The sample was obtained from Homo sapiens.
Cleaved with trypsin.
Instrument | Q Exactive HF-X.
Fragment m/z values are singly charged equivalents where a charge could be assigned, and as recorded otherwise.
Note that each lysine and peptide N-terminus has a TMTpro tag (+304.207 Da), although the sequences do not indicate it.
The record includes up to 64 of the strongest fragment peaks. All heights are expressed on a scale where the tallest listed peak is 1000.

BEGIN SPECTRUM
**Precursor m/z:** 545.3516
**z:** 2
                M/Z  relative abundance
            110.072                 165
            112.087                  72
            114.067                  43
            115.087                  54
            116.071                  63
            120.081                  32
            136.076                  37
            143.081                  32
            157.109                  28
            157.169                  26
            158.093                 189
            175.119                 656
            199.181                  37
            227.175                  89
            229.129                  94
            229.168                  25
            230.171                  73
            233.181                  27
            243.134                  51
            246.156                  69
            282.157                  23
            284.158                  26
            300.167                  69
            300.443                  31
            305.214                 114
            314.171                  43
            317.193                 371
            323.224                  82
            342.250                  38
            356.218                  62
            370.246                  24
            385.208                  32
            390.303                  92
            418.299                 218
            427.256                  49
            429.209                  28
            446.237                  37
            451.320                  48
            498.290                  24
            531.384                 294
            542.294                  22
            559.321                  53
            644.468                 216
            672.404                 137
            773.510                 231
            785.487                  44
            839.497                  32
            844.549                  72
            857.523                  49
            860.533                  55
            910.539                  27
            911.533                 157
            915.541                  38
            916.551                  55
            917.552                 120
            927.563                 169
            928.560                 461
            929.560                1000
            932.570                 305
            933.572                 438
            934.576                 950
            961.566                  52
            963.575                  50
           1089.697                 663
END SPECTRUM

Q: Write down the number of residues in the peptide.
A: It contains 7 residues.

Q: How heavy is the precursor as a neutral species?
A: A neutral mass of 1088.689 Da follows from (m/z − 1.00728) × 2.

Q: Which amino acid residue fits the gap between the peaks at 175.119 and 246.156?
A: Observed 71.037, residue mass 71.037, matched to alanine (A).

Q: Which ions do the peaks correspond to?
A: 112.087 -> imm. R-NH3, 157.109 -> y1-H2O, 158.093 -> y1-NH3, 175.119 -> y1, 229.129 -> y2-NH3, 246.156 -> y2, 300.167 -> y3-NH3, 305.214 -> cleaved tag, 314.171 -> int(LEA), 317.193 -> y3, 356.218 -> int(LLE), 385.208 -> int(LEAA), 390.303 -> a1, 418.299 -> b1, 427.256 -> int(LLEA), 429.209 -> y4-NH3, 446.237 -> y4, 531.384 -> b2, 542.294 -> y5-NH3, 559.321 -> y5, 644.468 -> b3, 672.404 -> y6, 773.510 -> b4, 844.549 -> b5, 1089.697 -> p

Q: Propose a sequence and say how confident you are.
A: ILLEAAR, 90%; alternatively ILIEAAR, 10%

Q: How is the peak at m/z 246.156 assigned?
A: m/z 246.156: y2, the last 2 residues (AR), charge 1+.

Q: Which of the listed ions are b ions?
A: b1, b2, b3, b4 and b5.